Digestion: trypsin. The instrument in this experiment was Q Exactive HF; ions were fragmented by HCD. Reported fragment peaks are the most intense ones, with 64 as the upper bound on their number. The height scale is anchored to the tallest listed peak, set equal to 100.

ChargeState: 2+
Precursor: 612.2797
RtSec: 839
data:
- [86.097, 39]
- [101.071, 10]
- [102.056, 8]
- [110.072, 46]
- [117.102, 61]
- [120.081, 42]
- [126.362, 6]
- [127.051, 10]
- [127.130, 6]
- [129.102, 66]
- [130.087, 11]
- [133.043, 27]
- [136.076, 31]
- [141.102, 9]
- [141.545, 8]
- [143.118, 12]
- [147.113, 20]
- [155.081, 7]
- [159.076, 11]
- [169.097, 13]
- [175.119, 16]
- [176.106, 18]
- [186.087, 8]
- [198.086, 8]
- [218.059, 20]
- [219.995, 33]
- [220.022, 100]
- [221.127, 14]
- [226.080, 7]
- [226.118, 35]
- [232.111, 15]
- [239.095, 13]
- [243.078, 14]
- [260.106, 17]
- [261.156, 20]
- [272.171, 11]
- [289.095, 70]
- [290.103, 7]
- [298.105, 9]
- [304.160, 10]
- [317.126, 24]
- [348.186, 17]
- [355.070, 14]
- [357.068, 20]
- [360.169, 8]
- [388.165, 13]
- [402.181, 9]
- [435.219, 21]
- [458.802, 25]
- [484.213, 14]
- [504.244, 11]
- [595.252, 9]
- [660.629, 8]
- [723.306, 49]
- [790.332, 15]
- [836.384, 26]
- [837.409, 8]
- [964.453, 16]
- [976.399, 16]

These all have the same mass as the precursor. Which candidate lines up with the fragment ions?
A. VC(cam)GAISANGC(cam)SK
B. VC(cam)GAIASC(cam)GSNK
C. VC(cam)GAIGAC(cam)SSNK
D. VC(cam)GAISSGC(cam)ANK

Option C, VC(cam)GAIGAC(cam)SSNK.

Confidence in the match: very high
Annotated peaks:
* 86.097 = imm. L/I
* 129.102 = y1-H2O
* 130.087 = y1-NH3
* 133.043 = imm. C(cam)
* 147.113 = y1
* 232.111 = a2
* 260.106 = b2
* 261.156 = y2
* 289.095 = internal C(cam)GA
* 317.126 = b3
* 348.186 = y3
* 360.169 = a4
* 388.165 = b4
* 402.181 = internal C(cam)GAI
* 435.219 = y4
* 595.252 = y5
* 723.306 = y7
* 836.384 = y8
* 964.453 = y10